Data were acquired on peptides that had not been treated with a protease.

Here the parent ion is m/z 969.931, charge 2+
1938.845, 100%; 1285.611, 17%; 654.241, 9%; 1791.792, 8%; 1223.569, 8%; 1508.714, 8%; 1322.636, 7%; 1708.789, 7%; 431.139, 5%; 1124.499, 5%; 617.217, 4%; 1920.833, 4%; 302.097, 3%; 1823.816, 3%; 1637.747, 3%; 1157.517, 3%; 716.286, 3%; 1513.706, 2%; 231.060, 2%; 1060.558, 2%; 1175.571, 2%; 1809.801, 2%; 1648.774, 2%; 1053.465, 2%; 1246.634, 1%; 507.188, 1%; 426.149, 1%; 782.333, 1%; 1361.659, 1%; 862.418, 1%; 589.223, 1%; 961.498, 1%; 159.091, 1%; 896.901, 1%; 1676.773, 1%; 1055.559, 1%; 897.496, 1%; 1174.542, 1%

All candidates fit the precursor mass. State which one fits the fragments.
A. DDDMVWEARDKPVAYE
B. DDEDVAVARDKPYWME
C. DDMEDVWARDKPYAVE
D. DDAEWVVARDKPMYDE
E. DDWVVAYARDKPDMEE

D, sequence DDAEWVVARDKPMYDE. Compare the matched b and y ions: 4 for A, 5 for B, 4 for C, 21 for D and 4 for E.

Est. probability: 99%
Annotated peaks: 426.149 = y3 | 654.241 = y5 | 782.333 = y6 | 1053.465 = y8 | 1124.499 = y9 | 1223.569 = y10 | 1322.636 = y11 | 1508.714 = y12 | 1637.747 = y13 | 1708.789 = y14 | 1823.816 = y15 | 231.060 = b2 | 302.097 = b3 | 431.139 = b4 | 617.217 = b5 | 716.286 = b6 | 1157.517 = b10 | 1285.611 = b11 | 1513.706 = b13 | 1676.773 = b14 | 1791.792 = b15 | 589.223 = a5 | 1648.774 = a14 | 1938.845 = precursor | 507.188 = int PMYD | 159.091 = imm. W